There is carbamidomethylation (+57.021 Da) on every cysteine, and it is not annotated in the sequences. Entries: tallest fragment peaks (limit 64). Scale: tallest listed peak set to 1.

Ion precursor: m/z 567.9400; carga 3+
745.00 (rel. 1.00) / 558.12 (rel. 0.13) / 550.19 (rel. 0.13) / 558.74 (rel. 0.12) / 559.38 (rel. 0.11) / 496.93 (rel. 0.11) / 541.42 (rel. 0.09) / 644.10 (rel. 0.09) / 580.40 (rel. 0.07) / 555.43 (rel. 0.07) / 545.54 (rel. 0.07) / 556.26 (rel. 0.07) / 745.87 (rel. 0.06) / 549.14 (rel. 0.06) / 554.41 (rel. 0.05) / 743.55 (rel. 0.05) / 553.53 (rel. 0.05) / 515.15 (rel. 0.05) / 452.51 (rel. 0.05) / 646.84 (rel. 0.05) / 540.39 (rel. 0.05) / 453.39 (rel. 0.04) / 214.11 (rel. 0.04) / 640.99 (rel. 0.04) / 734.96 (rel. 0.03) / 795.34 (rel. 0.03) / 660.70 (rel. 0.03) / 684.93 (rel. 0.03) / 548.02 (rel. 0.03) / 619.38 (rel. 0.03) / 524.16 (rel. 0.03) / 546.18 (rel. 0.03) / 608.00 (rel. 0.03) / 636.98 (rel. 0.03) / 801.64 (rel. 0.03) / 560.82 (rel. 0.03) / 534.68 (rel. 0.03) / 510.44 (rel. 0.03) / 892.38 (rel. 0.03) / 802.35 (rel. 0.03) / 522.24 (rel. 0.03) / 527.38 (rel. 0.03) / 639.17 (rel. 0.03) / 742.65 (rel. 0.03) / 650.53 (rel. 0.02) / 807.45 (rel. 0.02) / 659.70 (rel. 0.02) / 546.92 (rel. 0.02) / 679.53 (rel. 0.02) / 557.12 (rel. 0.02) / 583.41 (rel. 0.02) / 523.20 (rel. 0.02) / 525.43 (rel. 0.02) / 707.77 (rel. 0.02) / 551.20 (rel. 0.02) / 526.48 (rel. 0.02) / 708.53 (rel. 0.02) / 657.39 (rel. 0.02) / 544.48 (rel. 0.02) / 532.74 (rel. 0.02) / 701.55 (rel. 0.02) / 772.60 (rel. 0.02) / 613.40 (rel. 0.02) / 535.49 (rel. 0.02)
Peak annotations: 745.00: y14++; 496.93: y14+++; 214.11: b2; 795.34: b8
Peptide call: VNPDNAALKEGMEDAK
Reliability: high, 99%
PTMs: none
Formula: C70H116N20O27S
Calculated monoisotopic mass: 1700.8039 Da
From protein: Stress-induced-phosphoprotein 1 (CGI_10011125, K1PBB1)
Location: 106-121
Neutral mass: 1700.798 Da

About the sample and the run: The sample originates from Magallana gigas. Sample conditions: material: gill mitochondria; extract: phosphoprotein-enriched mitochondrial proteins. For digestion, trypsin was used. The fragment scans are low resolution (about ±0.5 m/z).